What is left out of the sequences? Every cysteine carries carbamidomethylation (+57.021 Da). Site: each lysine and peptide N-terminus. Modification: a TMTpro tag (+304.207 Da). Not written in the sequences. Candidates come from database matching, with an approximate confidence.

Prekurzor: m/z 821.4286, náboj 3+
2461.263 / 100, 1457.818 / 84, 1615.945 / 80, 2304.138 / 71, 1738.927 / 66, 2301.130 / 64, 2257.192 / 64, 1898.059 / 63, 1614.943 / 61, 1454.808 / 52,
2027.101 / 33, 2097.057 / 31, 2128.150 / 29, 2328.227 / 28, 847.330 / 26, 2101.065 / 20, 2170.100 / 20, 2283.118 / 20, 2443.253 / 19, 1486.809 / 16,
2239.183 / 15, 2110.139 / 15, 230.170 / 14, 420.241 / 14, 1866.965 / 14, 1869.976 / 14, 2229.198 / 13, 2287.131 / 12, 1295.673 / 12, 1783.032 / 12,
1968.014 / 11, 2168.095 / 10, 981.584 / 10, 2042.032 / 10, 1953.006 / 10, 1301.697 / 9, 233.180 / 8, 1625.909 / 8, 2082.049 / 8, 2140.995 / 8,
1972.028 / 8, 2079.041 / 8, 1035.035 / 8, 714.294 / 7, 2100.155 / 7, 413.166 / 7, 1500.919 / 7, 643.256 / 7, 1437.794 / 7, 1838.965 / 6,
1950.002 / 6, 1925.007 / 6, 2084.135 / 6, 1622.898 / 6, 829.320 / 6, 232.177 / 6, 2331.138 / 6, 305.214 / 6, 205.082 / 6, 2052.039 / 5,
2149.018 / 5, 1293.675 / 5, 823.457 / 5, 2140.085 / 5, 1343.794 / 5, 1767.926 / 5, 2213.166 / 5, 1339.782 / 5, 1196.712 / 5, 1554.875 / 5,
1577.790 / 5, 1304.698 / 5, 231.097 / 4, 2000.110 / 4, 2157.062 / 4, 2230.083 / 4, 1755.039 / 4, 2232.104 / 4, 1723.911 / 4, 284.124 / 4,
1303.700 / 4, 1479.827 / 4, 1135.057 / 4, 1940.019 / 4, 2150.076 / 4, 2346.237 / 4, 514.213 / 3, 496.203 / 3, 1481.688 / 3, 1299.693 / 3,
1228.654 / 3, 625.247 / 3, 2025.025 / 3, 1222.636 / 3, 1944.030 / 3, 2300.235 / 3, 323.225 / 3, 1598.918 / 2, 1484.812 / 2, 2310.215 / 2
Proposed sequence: N(deam)KESKDPADETEAD
Confidence in the match: 0.50
Not ruled out: another sequence or form (0.50)
Peak labels: 1615.945 (b6) | 847.330 (y8) | 420.241 (b1) | 981.584 (b3) | 1500.919 (b5) | 829.320 (y8-H2O) | 305.214 (tag ion) | 205.082 (y2) | 1481.688 (y11) | 2025.025 (y13-H2O) | 1598.918 (b6-NH3)

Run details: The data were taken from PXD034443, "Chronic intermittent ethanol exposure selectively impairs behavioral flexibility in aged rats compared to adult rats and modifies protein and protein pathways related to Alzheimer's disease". The sample was taken from Rattus norvegicus. The sample: material: hippocampus; time: aged (70 weeks old at start); tmt mix: ethanol gavage and water gavage rats; fraction: 17. The proteins had been digested by trypsin. The instrument used was Q Exactive HF.